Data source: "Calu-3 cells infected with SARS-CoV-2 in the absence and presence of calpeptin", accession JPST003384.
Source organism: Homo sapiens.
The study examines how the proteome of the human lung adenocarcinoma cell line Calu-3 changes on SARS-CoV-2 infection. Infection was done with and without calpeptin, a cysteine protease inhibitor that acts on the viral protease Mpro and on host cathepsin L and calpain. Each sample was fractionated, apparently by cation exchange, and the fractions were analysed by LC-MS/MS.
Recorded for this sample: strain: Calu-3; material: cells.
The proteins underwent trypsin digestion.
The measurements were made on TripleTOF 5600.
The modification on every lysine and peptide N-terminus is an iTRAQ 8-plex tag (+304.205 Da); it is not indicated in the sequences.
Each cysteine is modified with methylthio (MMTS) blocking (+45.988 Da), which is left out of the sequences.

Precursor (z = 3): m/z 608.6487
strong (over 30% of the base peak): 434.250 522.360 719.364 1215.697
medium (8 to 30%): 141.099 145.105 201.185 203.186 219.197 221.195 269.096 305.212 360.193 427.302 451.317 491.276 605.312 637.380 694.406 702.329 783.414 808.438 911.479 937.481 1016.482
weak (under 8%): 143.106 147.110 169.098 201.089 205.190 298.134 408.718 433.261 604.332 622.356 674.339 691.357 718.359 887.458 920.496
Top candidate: EGNNPAENGDAK
How sure: 0.99
Competing matches: nothing close
PTMs: only the fixed ones; Formula: C61[13C]14H122N22[15N]2O28; Calculated monoisotopic mass: 1822.9271 Da; Mass error: -1.5 ppm; Explained intensity: 56%; Cleavages seen: 10 of 11; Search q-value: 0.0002; From protein: Non-histone chromosomal protein HMG-17 (HMGN2, P05204); Residues: 65-76; Order taken from the database: P5-A6
Ions assigned:
PA internal: 169.098
intact tag: 305.212
b(1)+: 434.250
y(1)+: 451.317
b(2)+: 491.276
y(2)+: 522.360
b(3)+: 605.312
y(3)+: 637.380
y(4)+: 694.406
b(4)-NH3+: 702.329
b(4)+: 719.364
y(5)+: 808.438
b(6)+: 887.458
y(6)+: 937.481
b(7)+: 1016.482